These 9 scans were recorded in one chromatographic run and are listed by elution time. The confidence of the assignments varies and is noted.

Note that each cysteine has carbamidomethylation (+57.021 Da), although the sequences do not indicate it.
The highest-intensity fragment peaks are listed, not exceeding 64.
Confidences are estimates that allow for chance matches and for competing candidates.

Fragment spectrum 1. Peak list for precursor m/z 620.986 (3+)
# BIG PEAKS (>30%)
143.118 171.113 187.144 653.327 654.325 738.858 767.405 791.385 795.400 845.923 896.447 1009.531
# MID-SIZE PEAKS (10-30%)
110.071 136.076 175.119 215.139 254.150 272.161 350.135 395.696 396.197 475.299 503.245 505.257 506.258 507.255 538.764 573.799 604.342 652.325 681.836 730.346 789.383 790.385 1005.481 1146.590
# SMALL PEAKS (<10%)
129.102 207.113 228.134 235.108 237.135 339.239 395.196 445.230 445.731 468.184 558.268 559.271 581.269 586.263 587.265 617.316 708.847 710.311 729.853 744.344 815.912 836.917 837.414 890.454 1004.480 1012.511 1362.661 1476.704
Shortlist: no confident match

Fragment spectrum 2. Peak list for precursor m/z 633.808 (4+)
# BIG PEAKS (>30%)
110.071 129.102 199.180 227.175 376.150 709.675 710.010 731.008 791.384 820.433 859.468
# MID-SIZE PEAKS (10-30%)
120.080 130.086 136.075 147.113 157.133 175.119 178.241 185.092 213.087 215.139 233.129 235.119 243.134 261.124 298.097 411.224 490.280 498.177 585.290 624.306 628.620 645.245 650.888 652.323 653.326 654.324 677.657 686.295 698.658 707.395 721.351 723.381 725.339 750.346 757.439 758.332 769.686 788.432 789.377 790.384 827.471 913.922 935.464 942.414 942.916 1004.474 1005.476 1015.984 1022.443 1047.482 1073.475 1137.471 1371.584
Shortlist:
- LLDPPLHEFVPHDEE[Methyl]GQEAM[Oxidation]AK | 0.20
- LLDPPLHEFVPHDE[Methyl]EGQEAM[Oxidation]AK | 0.20
- something else | 0.60
Same sequence; the site is what is uncertain.
Peak annotations (top candidate): 110.071: immonium H, 120.080: immonium F, 129.102: y1-H2O, 130.086: y1-NH3, 147.113: y1, 199.180: a2, 227.175: b2, 686.295: y12 2+, 698.658: y18 3+, 723.381: internal-PLHEFV, 731.008: y19 3+, 750.346: y7, 942.414: y16 2+, 942.916: y16 2+ isotope, 1022.443: y9, 1047.482: y18 2+, 1073.475: y10-CH4SO, 1137.471: y10, 1371.584: y12

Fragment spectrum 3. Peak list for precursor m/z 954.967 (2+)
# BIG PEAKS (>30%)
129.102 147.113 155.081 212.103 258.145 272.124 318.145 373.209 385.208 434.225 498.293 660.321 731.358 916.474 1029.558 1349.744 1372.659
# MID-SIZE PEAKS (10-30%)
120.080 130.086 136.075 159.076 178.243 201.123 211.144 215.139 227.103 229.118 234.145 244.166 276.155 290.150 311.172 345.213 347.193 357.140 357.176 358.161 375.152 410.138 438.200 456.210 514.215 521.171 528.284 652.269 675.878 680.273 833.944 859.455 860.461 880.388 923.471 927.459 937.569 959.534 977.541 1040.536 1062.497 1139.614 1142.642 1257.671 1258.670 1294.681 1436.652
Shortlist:
- LDQ[Deamidated]FM[Oxidation]DLIGKAPESAEK | 0.95
Peak annotations: 120.080: immonium F, 129.102: y1-H2O, 130.086: y1-NH3, 147.113: y1, 201.123: a2, 229.118: b2, 258.145: y2-H2O, 276.155: y2, 347.193: y3, 358.161: b3, 410.138: internal-FM[Oxidation]D, 434.225: y4, 514.215: internal-PESAE, 652.269: b5, 660.321: y6, 731.358: y7, 859.455: y8, 916.474: y9, 1029.558: y10, 1142.642: y11, 1257.671: y12, 1258.670: y12 isotope

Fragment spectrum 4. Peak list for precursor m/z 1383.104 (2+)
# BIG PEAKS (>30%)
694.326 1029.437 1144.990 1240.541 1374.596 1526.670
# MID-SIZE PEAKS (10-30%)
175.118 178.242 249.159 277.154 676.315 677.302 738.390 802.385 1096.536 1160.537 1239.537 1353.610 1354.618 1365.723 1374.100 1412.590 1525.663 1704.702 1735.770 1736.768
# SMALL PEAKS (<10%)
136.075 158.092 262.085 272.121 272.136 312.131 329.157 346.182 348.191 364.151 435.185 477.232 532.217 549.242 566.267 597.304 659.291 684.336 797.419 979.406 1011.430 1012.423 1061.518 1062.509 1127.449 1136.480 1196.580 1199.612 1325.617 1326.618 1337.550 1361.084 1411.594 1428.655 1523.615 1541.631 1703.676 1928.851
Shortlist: unassigned

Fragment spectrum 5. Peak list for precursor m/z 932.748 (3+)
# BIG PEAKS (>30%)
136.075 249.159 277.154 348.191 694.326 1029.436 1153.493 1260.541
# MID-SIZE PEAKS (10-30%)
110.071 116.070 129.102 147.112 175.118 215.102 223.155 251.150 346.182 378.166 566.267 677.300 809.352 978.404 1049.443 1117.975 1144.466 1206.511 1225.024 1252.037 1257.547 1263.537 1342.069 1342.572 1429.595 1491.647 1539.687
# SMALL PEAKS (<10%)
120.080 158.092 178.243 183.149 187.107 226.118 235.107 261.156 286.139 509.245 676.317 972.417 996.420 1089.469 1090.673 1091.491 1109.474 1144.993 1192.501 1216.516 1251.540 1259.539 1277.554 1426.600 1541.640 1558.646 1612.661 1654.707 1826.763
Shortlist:
- IYAE[Methyl]AGWNRYEGDLDGYDQGYGNR | 0.90
Peak annotations: 136.075: immonium Y, 158.092: y1-NH3, 175.118: y1, 187.107: internal-AE[Methyl]-CO, 215.102: internal-AE[Methyl], 235.107: internal-YA, 249.159: a2, 277.154: b2, 286.139: internal-AE[Methyl]A, 346.182: y3, 348.191: b3, 378.166: internal-YAE[Methyl], 509.245: y4, 566.267: y5, 677.300: y6-NH3, 694.326: y6, 809.352: y7, 972.417: y8, 996.420: y17 2+, 1029.436: y9, 1089.469: y18 2+, 1117.975: y19 2+, 1144.466: y10, 1153.493: y20 2+, 1216.516: y21-NH3 2+, 1225.024: y21 2+, 1251.540: y22-H2O 2+, 1252.037: y22-NH3 2+, 1257.547: y11, 1260.541: y22 2+, 1342.069: y23 2+, 1342.572: y23 2+ isotope, 1429.595: y13, 1539.687: b13, 1558.646: y14

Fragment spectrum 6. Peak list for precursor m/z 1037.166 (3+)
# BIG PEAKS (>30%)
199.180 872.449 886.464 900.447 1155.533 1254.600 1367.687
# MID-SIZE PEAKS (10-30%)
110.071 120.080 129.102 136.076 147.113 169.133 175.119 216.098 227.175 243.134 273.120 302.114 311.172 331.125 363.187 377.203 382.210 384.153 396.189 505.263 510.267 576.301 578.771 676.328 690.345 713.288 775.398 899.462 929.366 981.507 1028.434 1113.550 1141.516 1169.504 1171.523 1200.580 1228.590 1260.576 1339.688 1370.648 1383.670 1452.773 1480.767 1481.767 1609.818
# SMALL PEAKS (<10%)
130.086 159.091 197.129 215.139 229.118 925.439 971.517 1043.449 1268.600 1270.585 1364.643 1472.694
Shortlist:
- IITDYRDYDVLIEGNT[Formyl]DNVPVNAQSEK | 0.65
- something else | 0.35
Peak annotations: 129.102: y1-H2O, 130.086: y1-NH3, 136.076: immonium Y, 147.113: y1, 169.133: internal-VP-CO, 197.129: internal-VP, 199.180: a2, 215.139: internal-IT, 216.098: internal-QS, 227.175: b2, 243.134: internal-IE, 311.172: internal-NVP, 363.187: y3, 382.210: internal-PVNA, 510.267: internal-PVNAQ, 676.328: y6, 775.398: y7, 872.449: y8, 971.517: y9, 1155.533: b9, 1200.580: y11, 1254.600: b10, 1339.688: a11, 1367.687: b11, 1452.773: a12, 1480.767: b12, 1481.767: b12 isotope, 1609.818: b13

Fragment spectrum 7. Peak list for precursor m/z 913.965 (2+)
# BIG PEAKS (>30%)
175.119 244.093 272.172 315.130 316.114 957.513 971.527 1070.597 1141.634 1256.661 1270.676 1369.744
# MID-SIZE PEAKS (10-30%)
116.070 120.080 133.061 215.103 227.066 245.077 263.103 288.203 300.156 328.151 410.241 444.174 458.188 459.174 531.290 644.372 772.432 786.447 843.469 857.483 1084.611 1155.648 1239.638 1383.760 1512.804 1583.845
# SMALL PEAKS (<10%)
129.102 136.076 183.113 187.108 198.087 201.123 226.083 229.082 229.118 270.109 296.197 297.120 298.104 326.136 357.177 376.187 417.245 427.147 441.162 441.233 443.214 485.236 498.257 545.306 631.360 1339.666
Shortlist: no peptide assigned

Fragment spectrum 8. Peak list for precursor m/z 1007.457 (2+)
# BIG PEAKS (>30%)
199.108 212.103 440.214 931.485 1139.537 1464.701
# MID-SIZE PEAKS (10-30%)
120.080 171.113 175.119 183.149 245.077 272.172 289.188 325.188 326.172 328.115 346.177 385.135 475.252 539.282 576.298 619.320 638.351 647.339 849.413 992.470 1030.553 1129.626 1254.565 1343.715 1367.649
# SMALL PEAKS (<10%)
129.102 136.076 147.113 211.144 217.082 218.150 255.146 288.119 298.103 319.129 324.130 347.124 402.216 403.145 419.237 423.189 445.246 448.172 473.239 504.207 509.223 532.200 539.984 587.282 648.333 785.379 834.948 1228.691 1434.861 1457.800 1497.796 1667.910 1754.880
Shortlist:
- DETGFPLDFE[Methyl]TEGE[Methyl]FPR | 0.85
- something else | 0.15
Peak annotations: 120.080: immonium F, 175.119: y1, 183.149: internal-PL-CO, 211.144: internal-PL, 217.082: a2, 245.077: b2, 255.146: y2-NH3, 272.172: y2, 288.119: internal-ETG, 326.172: internal-PLD, 328.115: b3-H2O, 385.135: b4-H2O, 402.216: y3-NH3, 403.145: b4, 419.237: y3, 473.239: internal-FPLD, 532.200: b5-H2O, 619.320: y5, 849.413: y7, 992.470: y8, 1139.537: y9, 1254.565: y10, 1367.649: y11, 1464.701: y12

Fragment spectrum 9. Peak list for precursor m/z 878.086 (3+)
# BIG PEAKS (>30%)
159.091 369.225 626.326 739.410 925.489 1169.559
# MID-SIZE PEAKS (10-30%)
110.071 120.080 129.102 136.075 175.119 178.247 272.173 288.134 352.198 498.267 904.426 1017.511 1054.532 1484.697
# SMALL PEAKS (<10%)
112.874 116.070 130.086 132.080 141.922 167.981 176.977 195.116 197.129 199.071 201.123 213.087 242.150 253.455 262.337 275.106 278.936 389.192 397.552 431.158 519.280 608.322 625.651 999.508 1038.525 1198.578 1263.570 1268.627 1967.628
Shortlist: none found

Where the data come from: Sample species: Prevotella intermedia ATCC 25611 = DSM 20706. Recorded for this sample: strain: ATCC 25611; medium: brain-heart infusion and tryptic soy broth with hemin, vitamin K and cysteine; time: 24 h growth. Protease for the digest: trypsin. Acquisition was done on Orbitrap Fusion Lumos.